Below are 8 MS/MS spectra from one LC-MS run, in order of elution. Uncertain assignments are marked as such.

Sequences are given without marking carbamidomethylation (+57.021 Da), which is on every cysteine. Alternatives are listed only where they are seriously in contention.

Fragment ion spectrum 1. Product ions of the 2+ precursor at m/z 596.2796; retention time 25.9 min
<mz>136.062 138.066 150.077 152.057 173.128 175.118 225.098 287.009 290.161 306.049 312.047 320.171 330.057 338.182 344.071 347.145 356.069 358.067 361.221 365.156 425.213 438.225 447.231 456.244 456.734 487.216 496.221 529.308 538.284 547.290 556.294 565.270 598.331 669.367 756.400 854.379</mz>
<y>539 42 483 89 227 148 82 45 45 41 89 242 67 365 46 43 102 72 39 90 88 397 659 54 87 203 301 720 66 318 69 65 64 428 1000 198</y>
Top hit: SLHSAS(+79.97)PASVR
Conf.: 99%
Modified residues: phosphorylation on S6
Formula: C46H79N16O19P
Protein: NHS-like protein 3 (NHSL3, Q9P206)
Matched peaks:
| m/z | ion |
|---|---|
| 175.118 | y1 |
| 361.221 | y3 |
| 529.308 | y5 |
| 854.379 | y8 |
| 496.221 | y9^2+ |
| 338.182 | b3 |
| 425.213 | b4 |
| 598.331 | y6-H3PO4 |
| 669.367 | y7-H3PO4 |
| 756.400 | y8-H3PO4 |
| 447.231 | y9-H3PO4^2+ |
| 487.216 | y9-H2O^2+ |
| 320.171 | b3-H2O |
| 565.270 | b6-H3PO4 |
| 173.128 | a2 |
| 547.290 | parent-H3PO4^2+ |
| 225.098 | int. HS |

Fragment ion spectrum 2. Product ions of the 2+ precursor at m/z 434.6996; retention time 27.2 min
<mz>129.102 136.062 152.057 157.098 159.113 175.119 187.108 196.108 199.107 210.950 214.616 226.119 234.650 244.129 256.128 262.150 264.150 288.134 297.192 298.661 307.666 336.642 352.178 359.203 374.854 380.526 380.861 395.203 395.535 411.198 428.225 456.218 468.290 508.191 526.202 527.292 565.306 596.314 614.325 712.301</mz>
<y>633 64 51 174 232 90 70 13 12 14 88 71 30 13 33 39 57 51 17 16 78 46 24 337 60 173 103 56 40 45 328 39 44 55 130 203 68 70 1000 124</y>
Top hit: GVSVS(+79.97)PSR
Conf.: 99%
Modified residues: phosphorylation on S5
Formula: C32H58N11O15P
Protein: Zinc finger CCCH domain-containing protein 18 (ZC3H18, Q86VM9)
Matched peaks:
| m/z | ion |
|---|---|
| 175.119 | y1 |
| 262.150 | y2 |
| 359.203 | y3 |
| 526.202 | y4 |
| 712.301 | y6 |
| 157.098 | b2 |
| 244.129 | b3 |
| 428.225 | y4-H3PO4 |
| 508.191 | y4-H2O |
| 214.616 | y4-H3PO4^2+ |
| 527.292 | y5-H3PO4 |
| 264.150 | y5-H3PO4^2+ |
| 614.325 | y6-H3PO4 |
| 307.666 | y6-H3PO4^2+ |
| 226.119 | b3-H2O |
| 129.102 | a2 |
| 159.113 | int. VS-CO |
| 187.108 | int. VS |

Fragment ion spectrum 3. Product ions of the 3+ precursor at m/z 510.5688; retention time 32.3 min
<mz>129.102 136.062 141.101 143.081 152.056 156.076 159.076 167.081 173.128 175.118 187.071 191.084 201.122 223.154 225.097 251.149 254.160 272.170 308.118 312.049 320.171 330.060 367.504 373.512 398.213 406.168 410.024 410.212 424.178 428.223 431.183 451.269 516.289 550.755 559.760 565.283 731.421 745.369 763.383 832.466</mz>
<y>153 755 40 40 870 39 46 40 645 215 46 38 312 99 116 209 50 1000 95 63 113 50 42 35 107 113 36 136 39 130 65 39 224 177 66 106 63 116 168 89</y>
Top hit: SLLHSMPTHSS(+79.97)PR
Conf.: 90%
Close rivals: SLLHSMPTHS(+79.97)SPR [5%]
These differ only in where the modification sits.
Modified residues: phosphorylation on S11
Formula: C61H101N20O22PS
Protein: CLIP-associating protein 2 (CLASP2, O75122)
Matched peaks (best match):
| m/z | ion |
|---|---|
| 175.118 | y1 |
| 272.170 | y2 |
| 431.183 | y7^2+ |
| 406.168 | y10^3+ |
| 201.122 | b2 |
| 451.269 | b4 |
| 254.160 | y2-H2O |
| 428.223 | y4-H3PO4 |
| 565.283 | y5-H3PO4 |
| 763.383 | y7-H3PO4 |
| 559.760 | y10-H3PO4^2+ |
| 173.128 | a2 |
| 223.154 | int. LH-CO |
| 225.097 | int. HS |
| 251.149 | int. LH |

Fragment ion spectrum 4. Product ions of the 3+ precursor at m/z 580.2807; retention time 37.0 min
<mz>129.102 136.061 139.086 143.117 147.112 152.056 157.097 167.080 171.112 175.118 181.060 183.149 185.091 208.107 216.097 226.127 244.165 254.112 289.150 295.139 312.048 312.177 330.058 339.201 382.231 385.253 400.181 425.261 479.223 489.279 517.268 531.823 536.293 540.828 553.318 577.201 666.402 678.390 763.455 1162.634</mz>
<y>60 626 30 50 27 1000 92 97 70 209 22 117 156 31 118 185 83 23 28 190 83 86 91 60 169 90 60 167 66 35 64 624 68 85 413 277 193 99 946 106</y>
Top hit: SPS(+79.97)PQPSSQPLQIHR
Conf.: 75%
Close rivals: S(+79.97)PSPQPSSQPLQIHR [25%]
These differ only in where the modification sits.
Protein: Echinoderm microtubule-associated protein-like 4 (EML4, Q9HC35)
Matched peaks (best match):
| m/z | ion |
|---|---|
| 175.118 | y1 |
| 312.177 | y2 |
| 425.261 | y3 |
| 553.318 | y4 |
| 666.402 | y5 |
| 763.455 | y6 |
| 382.231 | y6^2+ |
| 1162.634 | y10 |
| 185.091 | b2 |
| 577.201 | b5 |
| 536.293 | y4-NH3 |
| 167.080 | b2-H2O |
| 254.112 | b3-H3PO4 |
| 479.223 | b5-H3PO4 |
| 157.097 | a2 |
| 216.097 | int. SQ |
| 339.201 | int. QPL |
| 400.181 | int. QPSS |

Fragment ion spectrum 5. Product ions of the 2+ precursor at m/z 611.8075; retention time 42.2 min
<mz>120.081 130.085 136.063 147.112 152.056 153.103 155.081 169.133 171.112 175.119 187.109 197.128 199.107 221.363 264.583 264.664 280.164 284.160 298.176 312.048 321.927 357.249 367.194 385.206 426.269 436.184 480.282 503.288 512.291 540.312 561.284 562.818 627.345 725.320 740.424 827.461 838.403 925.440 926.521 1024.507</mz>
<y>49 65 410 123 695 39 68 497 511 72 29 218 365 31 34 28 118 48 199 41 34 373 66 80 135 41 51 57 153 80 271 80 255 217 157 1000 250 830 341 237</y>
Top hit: TPVSLSNS(+79.97)PIK
Conf.: 98%
Modified residues: phosphorylation on S8
Formula: C50H88N13O20P
Protein: Transcriptional regulator ATRX (ATRX, P46100)
Matched peaks:
| m/z | ion |
|---|---|
| 147.112 | y1 |
| 357.249 | y3 |
| 725.320 | y6 |
| 838.403 | y7 |
| 925.440 | y8 |
| 1024.507 | y9 |
| 561.284 | y10^2+ |
| 199.107 | b2 |
| 298.176 | b3 |
| 385.206 | b4 |
| 130.085 | y1-NH3 |
| 426.269 | y4-H3PO4 |
| 540.312 | y5-H3PO4 |
| 627.345 | y6-H3PO4 |
| 740.424 | y7-H3PO4 |
| 827.461 | y8-H3PO4 |
| 926.521 | y9-H3PO4 |
| 512.291 | y10-H3PO4^2+ |
| 280.164 | b3-H2O |
| 367.194 | b4-H2O |
| 480.282 | b5-H2O |
| 171.112 | a2 |
| 562.818 | parent-H3PO4^2+ |
| 169.133 | int. PV-CO |
| 187.109 | int. VS |
| 197.128 | int. PV |
| 284.160 | int. PVS |

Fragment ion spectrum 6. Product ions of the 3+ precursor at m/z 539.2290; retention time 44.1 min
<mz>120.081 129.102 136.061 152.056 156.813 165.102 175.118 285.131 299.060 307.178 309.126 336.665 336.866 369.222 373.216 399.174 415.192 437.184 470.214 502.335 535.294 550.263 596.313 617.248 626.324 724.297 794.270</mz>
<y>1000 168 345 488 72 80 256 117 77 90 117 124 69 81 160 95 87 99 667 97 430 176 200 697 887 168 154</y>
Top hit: HFNAM(+15.99)FQPSS(+79.97)PTR
Conf.: 75%
Close rivals: HFNAM(+15.99)FQPS(+79.97)SPTR [20%]
These differ only in where the modification sits.
Protein: General transcription factor 3C polypeptide 2 (GTF3C2, Q8WUA4)
Matched peaks (best match):
| m/z | ion |
|---|---|
| 175.118 | y1 |
| 373.216 | y3 |
| 724.297 | y6 |
| 285.131 | b2 |
| 399.174 | b3 |
| 470.214 | b4 |
| 617.248 | b5 |
| 309.126 | b5^2+ |
| 626.324 | y6-H3PO4 |
| 120.081 | imm. F |

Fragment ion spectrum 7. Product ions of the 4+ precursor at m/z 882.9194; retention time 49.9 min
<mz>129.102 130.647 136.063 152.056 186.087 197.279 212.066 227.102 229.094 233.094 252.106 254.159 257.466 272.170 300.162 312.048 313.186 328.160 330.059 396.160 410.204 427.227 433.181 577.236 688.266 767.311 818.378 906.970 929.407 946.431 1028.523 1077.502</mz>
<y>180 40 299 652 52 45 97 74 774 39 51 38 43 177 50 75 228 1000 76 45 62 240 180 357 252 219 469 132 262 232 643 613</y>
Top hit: NNVVPSKPGASAISHTVST(+79.97)PELANMQLQGSHNY
Conf.: 30%
Close rivals: NNVVPSKPGAS(+79.97)AISHTVSTPELANMQLQGSHNY [15%]; NNVVPSKPGASAISHTVS(+79.97)TPELANMQLQGSHNY [15%]; NNVVPSKPGASAIS(+79.97)HTVSTPELANMQLQGSHNY [10%]
These differ only in where the modification sits.
Matched peaks (best match):
| m/z | ion |
|---|---|
| 433.181 | y3 |
| 577.236 | y5 |
| 818.378 | y7 |
| 946.431 | y8 |
| 229.094 | b2 |
| 328.160 | b3 |
| 427.227 | b4 |
| 1077.502 | b21^2+ |
| 688.266 | y6-NH3 |
| 929.407 | y8-NH3 |
| 212.066 | b2-NH3 |
| 410.204 | b4-NH3 |
| 1028.523 | b21-H3PO4^2+ |
| 300.162 | a3 |
| 186.087 | int. AN |
| 227.102 | int. PE |
| 252.106 | int. HN |
| 313.186 | int. NVV |
| 396.160 | int. GSHN |

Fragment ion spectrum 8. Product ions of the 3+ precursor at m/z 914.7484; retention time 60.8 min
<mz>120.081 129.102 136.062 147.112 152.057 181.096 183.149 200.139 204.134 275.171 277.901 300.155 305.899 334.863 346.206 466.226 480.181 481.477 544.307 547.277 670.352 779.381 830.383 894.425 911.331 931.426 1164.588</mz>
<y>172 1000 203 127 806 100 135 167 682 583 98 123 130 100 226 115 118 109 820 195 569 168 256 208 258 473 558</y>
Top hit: AKPIGPDDAIDALSSDFTCGS(+79.97)PTAAGK
Conf.: 90%
Modified residues: phosphorylation on S21
Formula: C113H181N30O45PS
Matched peaks:
| m/z | ion |
|---|---|
| 147.112 | y1 |
| 204.134 | y2 |
| 275.171 | y3 |
| 346.206 | y4 |
| 544.307 | y6 |
| 200.139 | b2 |
| 547.277 | b11^2+ |
| 1164.588 | b12 |
| 129.102 | y1-H2O |
| 670.352 | y8-H3PO4 |
| 830.383 | y9-H3PO4 |
| 911.331 | y9-NH3 |
| 931.426 | y10-H3PO4 |
| 300.155 | int. DAI |
| 120.081 | imm. F |

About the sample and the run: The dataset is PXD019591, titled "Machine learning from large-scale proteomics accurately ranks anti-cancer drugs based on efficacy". Organism: Homo sapiens. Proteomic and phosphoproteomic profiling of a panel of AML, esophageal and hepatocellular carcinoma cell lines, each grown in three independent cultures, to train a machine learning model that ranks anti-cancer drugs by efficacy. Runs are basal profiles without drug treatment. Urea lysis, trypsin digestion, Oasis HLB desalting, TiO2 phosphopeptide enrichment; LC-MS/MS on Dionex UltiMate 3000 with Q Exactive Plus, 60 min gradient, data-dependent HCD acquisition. Sample conditions: material: cancer cell line. Digested with trypsin. For these measurements the instrument was Q Exactive Plus.